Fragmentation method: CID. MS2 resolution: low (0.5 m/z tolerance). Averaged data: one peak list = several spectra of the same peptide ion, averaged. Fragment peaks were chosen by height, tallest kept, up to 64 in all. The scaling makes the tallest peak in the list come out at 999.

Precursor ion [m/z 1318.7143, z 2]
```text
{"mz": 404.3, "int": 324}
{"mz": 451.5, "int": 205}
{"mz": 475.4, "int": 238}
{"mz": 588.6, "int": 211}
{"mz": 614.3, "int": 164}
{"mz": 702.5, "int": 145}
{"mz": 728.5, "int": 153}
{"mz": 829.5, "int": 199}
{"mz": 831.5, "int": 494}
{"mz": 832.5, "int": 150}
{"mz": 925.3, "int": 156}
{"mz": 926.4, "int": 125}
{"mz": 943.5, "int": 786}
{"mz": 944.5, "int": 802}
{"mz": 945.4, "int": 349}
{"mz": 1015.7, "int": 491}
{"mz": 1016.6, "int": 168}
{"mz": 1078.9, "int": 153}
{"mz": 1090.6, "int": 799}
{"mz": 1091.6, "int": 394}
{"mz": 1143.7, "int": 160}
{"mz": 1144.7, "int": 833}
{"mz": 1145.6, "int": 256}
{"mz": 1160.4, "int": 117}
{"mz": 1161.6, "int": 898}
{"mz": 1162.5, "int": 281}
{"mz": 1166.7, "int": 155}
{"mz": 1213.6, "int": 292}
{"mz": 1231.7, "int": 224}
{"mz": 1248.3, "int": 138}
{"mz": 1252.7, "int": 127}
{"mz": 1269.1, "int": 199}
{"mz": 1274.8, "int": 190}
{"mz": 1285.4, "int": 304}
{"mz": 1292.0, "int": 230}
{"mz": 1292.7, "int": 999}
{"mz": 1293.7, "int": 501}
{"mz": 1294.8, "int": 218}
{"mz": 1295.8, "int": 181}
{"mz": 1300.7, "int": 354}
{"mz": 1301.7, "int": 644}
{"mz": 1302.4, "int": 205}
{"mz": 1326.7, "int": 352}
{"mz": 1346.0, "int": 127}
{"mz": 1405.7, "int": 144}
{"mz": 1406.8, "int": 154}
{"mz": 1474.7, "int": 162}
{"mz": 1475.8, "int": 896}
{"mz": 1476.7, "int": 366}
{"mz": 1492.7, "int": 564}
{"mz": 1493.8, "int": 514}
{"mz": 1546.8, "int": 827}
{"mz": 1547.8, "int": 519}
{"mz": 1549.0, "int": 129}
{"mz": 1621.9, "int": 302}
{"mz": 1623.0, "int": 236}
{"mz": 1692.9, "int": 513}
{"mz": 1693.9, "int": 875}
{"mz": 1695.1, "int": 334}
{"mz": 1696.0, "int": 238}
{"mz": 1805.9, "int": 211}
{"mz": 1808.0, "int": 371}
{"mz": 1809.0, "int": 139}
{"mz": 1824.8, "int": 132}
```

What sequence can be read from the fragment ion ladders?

Converting the precursor at m/z 1318.7143 (2+) to neutral mass gives 2635.414 Da.

y fragments, read from the C-terminus, starting with one water and one proton (19.018):
y1 451.5: +432.5 = K(+304.21)
y2 614.3: +162.8 = Y
y3 728.5: +114.2 = N
y4 829.5: +101.0 = T
y5 943.5: +114.0 = N
y6 1090.6: +147.1 = F
y7 1161.6: +71.0 = A
y8 1292.7: +131.1 = M
y9 1405.7: +113.0 = L/I
y10 1492.7: +87.0 = S
y11 1621.9: +129.2 = E
y12 1692.9: +71.0 = A
y13 1805.9: +113.0 = L/I
Between the last y ion and the whole peptide (MH+): 830.5 = residues left unassigned

With a proton (1.007) as the starting point, the b ladder from the N-terminus reads:
b1 404.3: +403.3 = V with the terminal +304.21
b2 475.4: +71.1 = A
b4 702.5: +227.1 = a gap consistent with A + R, or L/I + N, or Q + V
b5 831.5: +129.0 = E
b6 944.5: +113.0 = L/I
b7 1015.7: +71.2 = A
b8 1144.7: +129.0 = E
b9 1231.7: +87.0 = S
b11 1475.8: +244.1 = a gap consistent with D + E, or F + P, or L/I + M, or M(+15.99) + P
b12 1546.8: +71.0 = A
b13 1693.9: +147.1 = F
b14 1808.0: +114.1 = N

The steps fix [iTRAQ8plex]-VA<gap 227.1>ELAESLMAFNTNYK[iTRAQ8plex], where a mass stands for residues that they leave open. I and L are not distinguished.

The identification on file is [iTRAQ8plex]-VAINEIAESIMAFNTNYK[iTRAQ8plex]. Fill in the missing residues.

IN weighs 227.127, for the gap of 227.1.
Peptide mass: 2635.414 Da (calculated).

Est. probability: 0.99
Identified fragments:
* 451.5 = y1+ +K[iTRAQ8plex]
* 614.3 = y2+ +Y
* 728.5 = y3+ +N
* 829.5 = y4+ +T
* 943.5 = y5+ +N
* 1090.6 = y6+ +F
* 1161.6 = y7+ +A
* 1292.7 = y8+ +M
* 1405.7 = y9+ +I
* 1492.7 = y10+ +S
* 1621.9 = y11+ +E
* 1692.9 = y12+ +A
* 1805.9 = y13+ +I
* 404.3 = b1+ +[iTRAQ8plex]-V
* 475.4 = b2+ +A
* 702.5 = b4+ +IN
* 831.5 = b5+ +E
* 944.5 = b6+ +I
* 1015.7 = b7+ +A
* 1144.7 = b8+ +E
* 1231.7 = b9+ +S
* 1475.8 = b11+ +IM
* 1546.8 = b12+ +A
* 1693.9 = b13+ +F
* 1808.0 = b14+ +N
* 1474.7 = y10-H2O+
* 1213.6 = b9-H2O+
* 1326.7 = b10-H2O+
* 832.5 = b5+ isotope
* 945.4 = b6+ isotope
* 1016.6 = b7+ isotope
* 1091.6 = y6+ isotope
* 1145.6 = b8+ isotope
* 1162.5 = y7+ isotope
* 1293.7 = y8+ isotope
* 1406.8 = y9+ isotope
* 1476.7 = b11+ isotope
* 1493.8 = y10+ isotope
* 1547.8 = b12+ isotope
* 1623.0 = y11+ isotope
* 1695.1 = b13+ isotope
* 1809.0 = b14+ isotope